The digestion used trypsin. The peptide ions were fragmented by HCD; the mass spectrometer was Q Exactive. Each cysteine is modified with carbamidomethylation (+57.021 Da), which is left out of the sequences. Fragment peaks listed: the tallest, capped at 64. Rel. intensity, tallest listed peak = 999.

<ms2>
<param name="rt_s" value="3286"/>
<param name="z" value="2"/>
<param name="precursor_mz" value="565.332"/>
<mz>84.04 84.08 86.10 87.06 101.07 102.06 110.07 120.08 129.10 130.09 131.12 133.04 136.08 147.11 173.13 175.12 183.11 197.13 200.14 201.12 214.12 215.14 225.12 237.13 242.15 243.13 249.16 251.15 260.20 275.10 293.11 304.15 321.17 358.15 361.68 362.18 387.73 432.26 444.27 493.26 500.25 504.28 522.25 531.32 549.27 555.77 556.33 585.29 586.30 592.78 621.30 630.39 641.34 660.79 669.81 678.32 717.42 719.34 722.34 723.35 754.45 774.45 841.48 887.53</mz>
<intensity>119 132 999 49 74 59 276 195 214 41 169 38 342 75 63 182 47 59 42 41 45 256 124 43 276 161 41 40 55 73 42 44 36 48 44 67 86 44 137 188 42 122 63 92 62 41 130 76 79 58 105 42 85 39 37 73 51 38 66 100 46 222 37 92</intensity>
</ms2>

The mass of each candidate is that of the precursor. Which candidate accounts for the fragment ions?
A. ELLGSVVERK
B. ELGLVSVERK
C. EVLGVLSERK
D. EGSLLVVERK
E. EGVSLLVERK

A

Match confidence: high
Annotated peaks: y1 147.11 | y3 432.26 | y4 531.32 | y5 630.39 | y6 717.42 | y7 774.45 | y7++ 387.73 | y8 887.53 | y8++ 444.27 | b2 243.13 | y1-H2O 129.10 | y1-NH3 130.09 | b2-H2O 225.12 | a1 102.06 | a2 215.14 | parent-H2O++ 556.33 | Imm-E-H2O 84.04 | Imm-K-NH3 84.08 | Imm-L/I 86.10